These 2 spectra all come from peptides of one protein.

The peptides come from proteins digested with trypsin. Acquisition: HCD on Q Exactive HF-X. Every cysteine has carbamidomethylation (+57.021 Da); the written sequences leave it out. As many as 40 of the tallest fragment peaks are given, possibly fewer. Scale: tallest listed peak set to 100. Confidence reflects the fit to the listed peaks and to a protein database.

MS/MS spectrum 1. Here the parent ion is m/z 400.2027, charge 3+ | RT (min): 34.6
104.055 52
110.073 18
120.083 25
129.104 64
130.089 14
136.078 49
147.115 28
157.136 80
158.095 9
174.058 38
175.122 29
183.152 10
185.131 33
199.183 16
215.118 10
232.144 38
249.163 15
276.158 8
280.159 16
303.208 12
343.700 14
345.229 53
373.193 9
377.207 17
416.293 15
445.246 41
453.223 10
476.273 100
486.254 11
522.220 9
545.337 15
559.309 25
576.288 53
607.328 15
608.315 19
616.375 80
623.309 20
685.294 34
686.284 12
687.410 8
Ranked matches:
1. KTSGAMM(ox)MLGR - 98%
Peak labels:
104.055 52 M immonium
110.073 18 ?
120.083 25 ?
129.104 64 ?
130.089 14 ?
136.078 49 ?
147.115 28 ?
157.136 80 ?
158.095 9 y1-NH3+
174.058 38 ?
175.122 29 y1+
183.152 10 ?
185.131 33 ?
199.183 16 ?
215.118 10 y2-NH3+
232.144 38 y2+
249.163 15 ?
276.158 8 ?
280.159 16 ?
303.208 12 ?
343.700 14 ?
345.229 53 y3+
373.193 9 ?
377.207 17 ?
416.293 15 ?
445.246 41 b5+
453.223 10 ?
476.273 100 y4+
486.254 11 ?
522.220 9 ?
545.337 15 ?
559.309 25 y5-CH4SO+
576.288 53 b6+
607.328 15 ?
608.315 19 ?
616.375 80 ?
623.309 20 y5+
685.294 34 ?
686.284 12 ?
687.410 8 ?

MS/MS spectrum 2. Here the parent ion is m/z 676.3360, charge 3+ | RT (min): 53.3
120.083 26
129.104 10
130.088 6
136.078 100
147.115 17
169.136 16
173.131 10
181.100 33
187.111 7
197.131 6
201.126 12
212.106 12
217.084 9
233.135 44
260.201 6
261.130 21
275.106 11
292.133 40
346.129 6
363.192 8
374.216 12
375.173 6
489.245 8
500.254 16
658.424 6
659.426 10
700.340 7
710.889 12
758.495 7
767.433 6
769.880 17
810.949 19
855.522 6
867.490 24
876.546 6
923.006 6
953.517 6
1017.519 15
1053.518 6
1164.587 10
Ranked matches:
1. M(ox)LLDPNYFGTM(ox)LVHTDK - 99%
Peak labels:
120.083 26 F immonium
129.104 10 y1-H2O+
130.088 6 y1-NH3+
136.078 100 Y immonium
147.115 17 y1+
169.136 16 ?
173.131 10 ?
181.100 33 ?
187.111 7 ?
197.131 6 b2-CH4SO+
201.126 12 ?
212.106 12 int. PN
217.084 9 int. TD
233.135 44 a2+
260.201 6 ?
261.130 21 b2+
275.106 11 ?
292.133 40 ?
346.129 6 ?
363.192 8 y3+
374.216 12 b3+
375.173 6 int. PNY
489.245 8 b4+
500.254 16 y4+
658.424 6 ?
659.426 10 ?
700.340 7 b6+
710.889 12 ?
758.495 7 ?
767.433 6 ?
769.880 17 y13++
810.949 19 ?
855.522 6 ?
867.490 24 ?
876.546 6 ?
923.006 6 ?
953.517 6 y9-CH4SO+
1017.519 15 y9+
1053.518 6 ?
1164.587 10 y10+

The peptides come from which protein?
Phosphate acetyltransferase (pta, A0A1D2L2U4, Brochothrix thermosphacta).

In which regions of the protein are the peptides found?
MLLDPNYFGTMLVHTDK (101-117), KTSGAMMMLGR (148-158).

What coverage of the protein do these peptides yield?
Out of 325 residues, 28; that is 9%.